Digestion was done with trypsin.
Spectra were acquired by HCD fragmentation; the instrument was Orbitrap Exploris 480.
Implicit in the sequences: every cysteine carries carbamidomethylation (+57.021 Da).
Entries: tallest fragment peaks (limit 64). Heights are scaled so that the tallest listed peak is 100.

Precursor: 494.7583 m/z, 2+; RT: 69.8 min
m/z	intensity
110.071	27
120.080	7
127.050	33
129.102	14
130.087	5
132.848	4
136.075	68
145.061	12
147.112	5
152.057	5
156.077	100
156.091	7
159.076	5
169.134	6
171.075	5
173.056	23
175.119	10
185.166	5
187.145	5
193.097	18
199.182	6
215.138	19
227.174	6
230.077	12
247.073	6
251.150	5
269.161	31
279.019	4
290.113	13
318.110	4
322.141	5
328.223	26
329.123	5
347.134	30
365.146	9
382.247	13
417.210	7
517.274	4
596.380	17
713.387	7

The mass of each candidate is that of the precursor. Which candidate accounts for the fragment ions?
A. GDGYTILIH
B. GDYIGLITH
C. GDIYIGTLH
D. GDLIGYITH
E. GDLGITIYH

A, sequence GDGYTILIH. Count of matched b and y ions: 6 for A, 2 for B, 3 for C, 2 for D and 2 for E.

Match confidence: confident, 99%
Marked peaks: immonium H = 110.071; immonium Y = 136.075; a_2 = 145.061; y_1 = 156.077; b_2 = 173.056; internal TI-CO = 187.145; internal TI = 215.138; b_3 = 230.077; y_2-H2O = 251.150; y_2 = 269.161; internal GYT = 322.141; internal TIL = 328.223; y_3 = 382.247; y_5 = 596.380